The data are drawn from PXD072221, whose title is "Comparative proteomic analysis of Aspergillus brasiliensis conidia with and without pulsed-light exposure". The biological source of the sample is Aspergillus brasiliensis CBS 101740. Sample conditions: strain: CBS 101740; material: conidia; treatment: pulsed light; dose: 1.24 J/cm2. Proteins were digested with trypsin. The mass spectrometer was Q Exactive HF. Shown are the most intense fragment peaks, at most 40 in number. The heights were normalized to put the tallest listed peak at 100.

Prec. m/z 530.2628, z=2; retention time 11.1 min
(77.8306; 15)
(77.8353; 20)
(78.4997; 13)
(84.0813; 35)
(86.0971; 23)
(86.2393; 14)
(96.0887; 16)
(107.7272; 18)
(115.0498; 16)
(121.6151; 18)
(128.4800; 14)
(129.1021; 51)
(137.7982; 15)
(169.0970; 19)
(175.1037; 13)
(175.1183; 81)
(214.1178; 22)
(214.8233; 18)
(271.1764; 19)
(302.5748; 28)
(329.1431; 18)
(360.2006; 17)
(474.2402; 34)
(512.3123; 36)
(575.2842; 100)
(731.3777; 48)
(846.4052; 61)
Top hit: GGVDGVTNGGAR (firm)
Mods: none
Chemical formula: C41H70N16O17
Error: +0.5 ppm
Cleavages seen: 7 of 11
Protein match: Uncharacterized protein (ASPBRDRAFT_119451, A0A1L9USW0)
Order taken from the database: G5-V6, G9-A11
Assigned peaks:
(77.8306; 15) <?>
(77.8353; 20) <?>
(78.4997; 13) <?>
(84.0813; 35) <?>
(86.0971; 23) <?>
(86.2393; 14) <?>
(96.0887; 16) <?>
(107.7272; 18) <?>
(115.0498; 16) <b2>
(121.6151; 18) <?>
(128.4800; 14) <?>
(129.1021; 51) <?>
(137.7982; 15) <?>
(169.0970; 19) <?>
(175.1037; 13) <?>
(175.1183; 81) <y1>
(214.1178; 22) <b3>
(214.8233; 18) <?>
(271.1764; 19) <?>
(302.5748; 28) <?>
(329.1431; 18) <b4>
(360.2006; 17) <y4>
(474.2402; 34) <y5>
(512.3123; 36) <?>
(575.2842; 100) <y6>
(731.3777; 48) <y8>
(846.4052; 61) <y9>